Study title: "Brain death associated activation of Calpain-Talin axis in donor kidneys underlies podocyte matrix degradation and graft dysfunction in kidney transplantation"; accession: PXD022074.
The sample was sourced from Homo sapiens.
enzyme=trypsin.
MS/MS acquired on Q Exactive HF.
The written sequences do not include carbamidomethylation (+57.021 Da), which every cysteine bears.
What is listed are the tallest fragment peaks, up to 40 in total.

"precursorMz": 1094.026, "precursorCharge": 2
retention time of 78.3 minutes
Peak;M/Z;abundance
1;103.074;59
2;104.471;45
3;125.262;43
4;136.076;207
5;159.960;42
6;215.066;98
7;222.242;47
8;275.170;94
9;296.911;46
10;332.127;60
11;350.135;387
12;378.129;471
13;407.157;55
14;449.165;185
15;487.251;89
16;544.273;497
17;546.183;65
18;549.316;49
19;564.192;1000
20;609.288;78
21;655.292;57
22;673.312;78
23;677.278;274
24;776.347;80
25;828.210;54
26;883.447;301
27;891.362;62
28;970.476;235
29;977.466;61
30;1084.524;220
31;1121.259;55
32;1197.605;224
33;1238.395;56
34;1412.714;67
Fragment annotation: {"275.17": "y2 +QK", "487.25": "y4 +PD", "544.27": "y5 +G", "673.31": "y6 +E", "883.45": "y8 +PL", "970.48": "y9 +S", "1084.52": "y10 +N", "1197.61": "y11 +L", "215.07": "b2 +(+42.01)-DG", "378.13": "b3 +Y", "449.17": "b4 +A", "564.19": "b5 +D", "677.28": "b6 +I", "776.35": "b7 +V", "891.36": "b8 +D", "546.18": "b5-H2O", "350.14": "a3", "407.16": "internal GYAD", "609.29": "internal PLEGPD", "136.08": "imm Y"}
Top candidate: (+42.01)-DGYADIVDVLNSPLEGPDQK
ID confidence: 0.90
Not ruled out: nothing close
Mods: acetylation on the N-terminus
Molecular formula: C95H147N23O36
Explained intensity: 86%
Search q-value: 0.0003